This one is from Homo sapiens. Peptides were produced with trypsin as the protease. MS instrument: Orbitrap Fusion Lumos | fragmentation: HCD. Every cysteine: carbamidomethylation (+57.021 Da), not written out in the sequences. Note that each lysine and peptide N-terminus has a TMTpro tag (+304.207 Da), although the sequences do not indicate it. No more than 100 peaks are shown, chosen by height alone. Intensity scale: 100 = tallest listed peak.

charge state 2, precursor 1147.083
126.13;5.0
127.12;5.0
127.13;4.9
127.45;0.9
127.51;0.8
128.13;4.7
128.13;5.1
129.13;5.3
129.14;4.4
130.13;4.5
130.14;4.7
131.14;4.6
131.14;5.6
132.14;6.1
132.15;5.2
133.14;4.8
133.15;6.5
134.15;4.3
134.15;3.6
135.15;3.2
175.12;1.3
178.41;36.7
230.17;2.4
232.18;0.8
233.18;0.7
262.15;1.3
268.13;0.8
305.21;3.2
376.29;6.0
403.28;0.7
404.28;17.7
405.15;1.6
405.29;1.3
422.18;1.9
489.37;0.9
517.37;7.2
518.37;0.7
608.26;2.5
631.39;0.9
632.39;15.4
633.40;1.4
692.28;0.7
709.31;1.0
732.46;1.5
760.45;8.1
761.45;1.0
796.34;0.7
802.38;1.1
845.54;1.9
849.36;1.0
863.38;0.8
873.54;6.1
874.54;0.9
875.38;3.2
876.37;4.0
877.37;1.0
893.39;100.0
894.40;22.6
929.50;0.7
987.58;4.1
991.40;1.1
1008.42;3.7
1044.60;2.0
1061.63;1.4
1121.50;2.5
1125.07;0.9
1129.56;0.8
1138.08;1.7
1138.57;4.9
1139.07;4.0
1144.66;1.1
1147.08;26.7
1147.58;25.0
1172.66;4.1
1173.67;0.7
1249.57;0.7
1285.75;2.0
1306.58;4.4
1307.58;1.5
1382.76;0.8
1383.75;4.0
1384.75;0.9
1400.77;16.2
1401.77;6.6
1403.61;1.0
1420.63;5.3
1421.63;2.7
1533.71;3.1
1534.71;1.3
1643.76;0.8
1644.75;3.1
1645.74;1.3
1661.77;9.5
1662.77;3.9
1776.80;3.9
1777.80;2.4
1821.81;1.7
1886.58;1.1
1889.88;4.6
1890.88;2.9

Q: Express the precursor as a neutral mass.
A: Neutral mass: 2292.151 Da; formula: (m/z − 1.00728) × 2.

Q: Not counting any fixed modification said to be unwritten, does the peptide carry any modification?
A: None to report.

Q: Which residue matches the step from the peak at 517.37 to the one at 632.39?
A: The residue matching the gap of 115.02 is aspartate (D), residue mass 115.03.

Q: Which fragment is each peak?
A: y(7) = 893.39; prec^2 = 1147.08; prec^2 isotope = 1147.58; y(7) isotope = 894.40; b(1) = 404.28; b(10) = 1400.77; b(3) = 632.39; y(14) = 1661.77; b(4) = 760.45; b(2) = 517.37; b(10) isotope = 1401.77; reporter = 133.15; reporter = 132.14; b(5) = 873.54; a(1) = 376.29; reporter = 131.14; reporter = 129.13; y(12) = 1420.63; reporter = 132.15; reporter = 128.13; reporter = 126.13; reporter = 127.12; prec-NH3^2 = 1138.57; reporter = 127.13; reporter = 133.14; reporter = 128.13; reporter = 130.14; reporter = 131.14; y(16) = 1889.88; reporter = 130.13; reporter = 129.14; y(11) = 1306.58; reporter = 134.15; b(8) = 1172.66; b(6) = 987.58; y(7)-NH3 = 876.37; b(10)-NH3 = 1383.75; prec-NH3^2 isotope = 1139.07; y(15) = 1776.80; y(14) isotope = 1662.77; y(8) = 1008.42; reporter = 134.15; y(7)-H2O = 875.38; whole tag = 305.21; reporter = 135.15; y(13) = 1533.71; y(14)-NH3 = 1644.75; y(16) isotope = 1890.88; y(12) isotope = 1421.63; y(4) = 608.26; y(9) = 1121.50; y(15) isotope = 1777.80; b(9) = 1285.75; b(7) = 1044.60; a(5) = 845.54; y(3) = 422.18; prec-H2O^2 = 1138.08; y(3)-NH3 = 405.15; y(11) isotope = 1307.58; a(4) = 732.46; b(3) isotope = 633.40; y(13) isotope = 1534.71; y(1) = 175.12; y(14)-NH3 isotope = 1645.74; y(2) = 262.15; b(1) isotope = 405.29; y(8)-NH3 = 991.40; a(8) = 1144.66; y(12)-NH3 = 1403.61; y(7)-NH3 isotope = 877.37; y(5) = 709.31; b(4) isotope = 761.45; b(5) isotope = 874.54; b(10)-NH3 isotope = 1384.75; a(2) = 489.37; y(14)-H2O = 1643.76; b(10)-H2O = 1382.76; b(2) isotope = 518.37; y(10) = 1249.57; b(8) isotope = 1173.67; y(5)-NH3 = 692.28; y(6) = 796.34

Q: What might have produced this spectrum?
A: VIDQLNGQLDPSTWCSR (high)

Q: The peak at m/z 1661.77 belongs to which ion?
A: The signal at m/z 1661.77 corresponds to y(14), namely the last 14 residues (QLNGQLDPSTWCSR), charge 1+.